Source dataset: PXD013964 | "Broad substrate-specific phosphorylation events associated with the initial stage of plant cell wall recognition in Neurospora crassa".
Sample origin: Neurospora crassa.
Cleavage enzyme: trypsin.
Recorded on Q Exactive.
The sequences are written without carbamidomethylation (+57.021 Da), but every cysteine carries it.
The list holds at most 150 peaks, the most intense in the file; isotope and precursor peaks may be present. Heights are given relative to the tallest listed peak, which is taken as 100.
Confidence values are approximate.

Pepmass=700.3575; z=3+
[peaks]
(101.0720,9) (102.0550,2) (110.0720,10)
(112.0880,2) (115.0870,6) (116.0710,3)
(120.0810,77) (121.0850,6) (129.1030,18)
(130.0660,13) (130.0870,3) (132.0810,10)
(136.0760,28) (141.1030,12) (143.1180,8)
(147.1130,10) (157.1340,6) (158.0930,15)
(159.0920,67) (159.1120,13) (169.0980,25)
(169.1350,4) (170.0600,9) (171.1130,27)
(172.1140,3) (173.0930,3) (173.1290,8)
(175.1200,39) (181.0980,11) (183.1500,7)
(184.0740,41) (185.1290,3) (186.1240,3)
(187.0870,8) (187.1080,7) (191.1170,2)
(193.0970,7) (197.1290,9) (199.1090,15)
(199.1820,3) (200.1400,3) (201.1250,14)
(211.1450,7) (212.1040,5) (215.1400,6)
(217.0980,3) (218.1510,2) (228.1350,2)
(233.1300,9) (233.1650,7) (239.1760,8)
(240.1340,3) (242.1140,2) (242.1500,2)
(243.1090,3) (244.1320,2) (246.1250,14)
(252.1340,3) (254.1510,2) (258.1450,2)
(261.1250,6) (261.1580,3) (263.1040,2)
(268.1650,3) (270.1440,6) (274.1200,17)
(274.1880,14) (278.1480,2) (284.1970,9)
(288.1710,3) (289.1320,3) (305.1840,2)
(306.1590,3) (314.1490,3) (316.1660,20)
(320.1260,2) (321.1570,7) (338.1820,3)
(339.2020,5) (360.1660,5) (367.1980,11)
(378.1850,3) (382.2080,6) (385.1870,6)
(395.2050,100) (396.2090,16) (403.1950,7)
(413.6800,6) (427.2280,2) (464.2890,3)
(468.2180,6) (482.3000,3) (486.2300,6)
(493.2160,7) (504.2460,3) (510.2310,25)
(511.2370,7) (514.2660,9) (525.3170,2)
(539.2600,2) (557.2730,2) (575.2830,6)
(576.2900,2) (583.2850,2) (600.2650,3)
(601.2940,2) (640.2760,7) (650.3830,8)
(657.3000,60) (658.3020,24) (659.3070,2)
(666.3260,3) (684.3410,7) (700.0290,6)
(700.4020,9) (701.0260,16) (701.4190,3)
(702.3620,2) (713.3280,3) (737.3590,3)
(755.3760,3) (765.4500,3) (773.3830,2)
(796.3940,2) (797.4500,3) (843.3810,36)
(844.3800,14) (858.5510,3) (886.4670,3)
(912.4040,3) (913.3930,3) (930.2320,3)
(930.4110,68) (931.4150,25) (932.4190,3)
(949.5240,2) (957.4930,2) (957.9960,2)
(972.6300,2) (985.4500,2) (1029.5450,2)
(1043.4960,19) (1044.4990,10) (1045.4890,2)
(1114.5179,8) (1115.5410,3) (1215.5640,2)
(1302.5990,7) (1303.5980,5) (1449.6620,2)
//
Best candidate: LGLPTPAFSTALSWFDGYR, high, 99%
Elemental formula: C100H143N23O27 | Precursor mass error: -0.8 ppm | Share of listed intensity explained: 69% | Bond coverage: 15 of 18 | Source protein: 6-phosphogluconate dehydrogenase, decarboxylating (ppm-2, Q7SFZ4) | Precursor neutral mass: 2098.051 Da | Specificity: one end was not made by the enzyme | Residues whose order the peaks leave open: L1-G2, P4-T5, P6-A7
Fragment assignments:
imm. R-NH3: 112.0880
imm. F: 120.0810
imm. F M+1: 121.0850
imm. Y: 136.0760
internal-PA-CO: 141.1030
a2: 143.1180
internal-AL-CO: 157.1340
y1-NH3: 158.0930
imm. W: 159.0920
internal-PA: 169.0980
b2: 171.1130
b2 M+1: 172.1140
internal-TA: 173.0930
internal-LS-CO: 173.1290
y1: 175.1200
internal-PT-H2O: 181.0980
internal-LP-CO: 183.1500
internal-AL: 185.1290
internal-PT: 199.1090
internal-LS: 201.1250
internal-LP: 211.1450
internal-SW-CO: 246.1250
internal-TPA-H2O: 252.1340
internal-FD: 263.1040
internal-GLP: 268.1650
internal-TPA: 270.1440
internal-SW: 274.1200
b3: 284.1970
internal-PAF: 316.1660
internal-FDG: 320.1260
y2-NH3: 321.1570
y2: 338.1820
internal-PTPA: 367.1980
y3: 395.2050
y3 M+1: 396.2090
internal-PAFS: 403.1950
y6-NH3++: 413.6800
b5-H2O: 464.2890
b5: 482.3000
internal-PAFST: 504.2460
y4: 510.2310
y4 M+1: 511.2370
internal-PTPAF: 514.2660
internal-PAFSTA: 575.2830
internal-PAFSTA M+1: 576.2900
internal-PTPAFS: 601.2940
y5-NH3: 640.2760
b7: 650.3830
y5: 657.3000
y5 M+1: 658.3020
y5 M+2: 659.3070
b8: 797.4500
y6: 843.3810
y6 M+1: 844.3800
y7-H2O: 912.4040
y7-NH3: 913.3930
y7: 930.4110
y7 M+1: 931.4150
y7 M+2: 932.4190
y8: 1043.4960
y8 M+1: 1044.4990
y9: 1114.5179
y10: 1215.5640
y11: 1302.5990
y11 M+1: 1303.5980
y12: 1449.6620